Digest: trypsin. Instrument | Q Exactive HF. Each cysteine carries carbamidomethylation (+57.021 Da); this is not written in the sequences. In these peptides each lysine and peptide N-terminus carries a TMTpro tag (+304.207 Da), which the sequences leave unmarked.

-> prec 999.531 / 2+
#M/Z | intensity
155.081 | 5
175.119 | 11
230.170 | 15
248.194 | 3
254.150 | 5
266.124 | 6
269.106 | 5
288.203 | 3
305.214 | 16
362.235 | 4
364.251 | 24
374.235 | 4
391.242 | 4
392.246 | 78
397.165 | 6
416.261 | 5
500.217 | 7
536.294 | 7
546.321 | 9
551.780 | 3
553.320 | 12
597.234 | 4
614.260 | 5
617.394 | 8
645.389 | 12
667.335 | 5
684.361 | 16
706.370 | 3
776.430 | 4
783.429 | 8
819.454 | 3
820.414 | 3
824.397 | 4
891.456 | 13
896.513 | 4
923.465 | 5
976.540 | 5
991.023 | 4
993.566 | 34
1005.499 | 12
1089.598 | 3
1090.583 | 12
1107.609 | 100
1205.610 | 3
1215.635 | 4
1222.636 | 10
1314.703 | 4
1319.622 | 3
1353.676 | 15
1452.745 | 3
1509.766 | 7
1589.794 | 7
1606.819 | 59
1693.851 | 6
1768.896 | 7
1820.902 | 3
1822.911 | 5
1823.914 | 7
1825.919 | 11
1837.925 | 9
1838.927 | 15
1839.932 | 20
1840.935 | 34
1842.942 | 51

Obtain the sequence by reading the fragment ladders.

Precursor: m/z 999.531; charge: 2+; neutral mass: 1997.047 Da.

Series: y; read from: C-terminus; start: water plus a proton (19.018):
y1 175.119: +156.101 = R
y2 288.203: +113.084 = L/I
y3 416.261: +128.058 = Q
y4 553.320: +137.059 = H
y5 684.361: +131.041 = M
y6 783.429: +99.068 = V
y7 896.513: +113.084 = L/I
y8 993.566: +97.053 = P
y9 1107.609: +114.043 = N
y10 1222.636: +115.027 = D
y11 1353.676: +131.040 = M
y12 1452.745: +99.069 = V
y13 1509.766: +57.021 = G
y14 1606.819: +97.053 = P
Mass difference, last y ion to MH+: 391.24 = S with the terminal +304.21

Take a proton (1.007) as the start and read the b series from the N-terminus:
b1 392.246: +391.239 = S with the terminal +304.21
b3 546.321: +154.075 = tentatively G + P, order unknown
b4 645.389: +99.068 = V
b5 776.430: +131.041 = M
b6 891.456: +115.026 = D
b7 1005.499: +114.043 = N
b9 1215.635: +210.136 = tentatively L/I + P, order unknown
b10 1314.703: +99.068 = V

Answer: the peptide is SPGVMDNPLVMHQLR, with calculated mass 1997.051 Da. Caveat: nothing in these steps tells L from I.

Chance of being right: 99%
Annotation: internal PG 155.08 | y1 175.12 | internal PGV 254.15 | internal HQ 266.12 | internal MH 269.11 | y2 288.20 | cleaved tag 305.21 | a1 364.25 | b1 392.25 | internal MHQ 397.17 | y3 416.26 | internal PGVMD 500.22 | y4-NH3 536.29 | b3 546.32 | y4 553.32 | internal PGVMDN 614.26 | a4 617.39 | b4 645.39 | y5-NH3 667.34 | y5 684.36 | internal PLVMHQ 706.37 | b5 776.43 | y6 783.43 | b6 891.46 | y7 896.51 | y8-NH3 976.54 | prec-NH3++ 991.02 | y8 993.57 | b7 1005.50 | y9-NH3 1090.58 | y9 1107.61 | y10-NH3 1205.61 | b9 1215.64 | y10 1222.64 | b10 1314.70 | y11 1353.68 | y12 1452.75 | y13 1509.77 | y14-NH3 1589.79 | y14 1606.82